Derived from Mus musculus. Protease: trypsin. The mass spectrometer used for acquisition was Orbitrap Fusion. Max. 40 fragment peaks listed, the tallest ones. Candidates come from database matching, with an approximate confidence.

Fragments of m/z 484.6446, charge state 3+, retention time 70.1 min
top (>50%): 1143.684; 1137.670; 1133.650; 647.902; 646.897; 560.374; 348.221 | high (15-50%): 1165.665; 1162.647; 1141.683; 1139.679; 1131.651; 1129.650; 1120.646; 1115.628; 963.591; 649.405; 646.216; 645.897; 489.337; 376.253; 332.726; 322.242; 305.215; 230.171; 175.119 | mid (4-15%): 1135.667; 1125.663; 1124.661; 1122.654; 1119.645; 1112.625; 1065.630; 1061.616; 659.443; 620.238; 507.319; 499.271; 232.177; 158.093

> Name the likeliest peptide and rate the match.
(tmtpro)-ALAVEGK(tmtpro)R - 0.99

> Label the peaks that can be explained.
- 175.12: y1 +R
- 332.73: y3++ +GK(tmtpro)
- 963.59: y6 +AVE
- 376.25: b1 +(tmtpro)-A
- 489.34: b2 +L
- 560.37: b3 +A
- 659.44: b4 +V
- 158.09: y1-NH3
- 305.22: whole tag